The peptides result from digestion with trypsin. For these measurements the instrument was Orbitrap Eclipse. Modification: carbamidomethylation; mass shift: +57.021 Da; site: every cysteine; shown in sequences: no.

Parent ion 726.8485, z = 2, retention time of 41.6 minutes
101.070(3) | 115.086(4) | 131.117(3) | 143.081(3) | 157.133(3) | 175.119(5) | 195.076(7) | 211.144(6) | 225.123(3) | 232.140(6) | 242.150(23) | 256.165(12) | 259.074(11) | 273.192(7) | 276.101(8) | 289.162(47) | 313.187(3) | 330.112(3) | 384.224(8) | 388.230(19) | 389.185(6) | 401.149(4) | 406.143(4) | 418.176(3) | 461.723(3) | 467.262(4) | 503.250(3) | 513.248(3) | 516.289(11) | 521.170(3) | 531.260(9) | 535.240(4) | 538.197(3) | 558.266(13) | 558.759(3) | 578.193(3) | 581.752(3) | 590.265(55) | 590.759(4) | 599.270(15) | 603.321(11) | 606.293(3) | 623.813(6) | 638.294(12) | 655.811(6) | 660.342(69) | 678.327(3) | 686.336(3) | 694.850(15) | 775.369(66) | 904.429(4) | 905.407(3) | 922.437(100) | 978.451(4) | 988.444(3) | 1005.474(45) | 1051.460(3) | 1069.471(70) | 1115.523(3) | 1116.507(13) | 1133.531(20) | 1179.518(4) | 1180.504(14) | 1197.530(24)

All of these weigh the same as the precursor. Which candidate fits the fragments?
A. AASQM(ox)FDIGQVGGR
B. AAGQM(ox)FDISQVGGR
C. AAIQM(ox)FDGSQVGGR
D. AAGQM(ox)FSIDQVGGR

C, i.e. AAIQM(ox)FDGSQVGGR. Matched b and y ions stand at 7 for A, 8 for B, 20 for C and 7 for D.

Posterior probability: 99%
Annotated peaks:
- Imm-Q, 101.070
- a2, 115.086
- b2, 143.081
- y1, 175.119
- y2, 232.140
- internal-IQ, 242.150
- b3, 256.165
- internal-QM(ox), 276.101
- y3, 289.162
- internal-AIQ, 313.187
- b4, 384.224
- y4, 388.230
- internal-IQM(ox), 389.185
- y9(2+), 461.723
- b5-CH4SO, 467.262
- b5-H2O, 513.248
- y5, 516.289
- b5, 531.260
- y10(2+), 535.240
- internal-QM(ox)FD, 538.197
- y11-H2O(2+), 590.265
- y11-NH3(2+), 590.759
- y11(2+), 599.270
- y6, 603.321
- y12-CH4SO(2+), 623.813
- y12(2+), 655.811
- y7, 660.342
- b6, 678.327
- precursor-CH4SO(2+), 694.850
- y8, 775.369
- y9-H2O, 904.429
- y9-NH3, 905.407
- y9, 922.437
- y10-CH4SO, 1005.474
- y10-H2O, 1051.460
- y10, 1069.471
- y11-CH4SO, 1133.531
- y11-H2O, 1179.518
- y11-NH3, 1180.504
- y11, 1197.530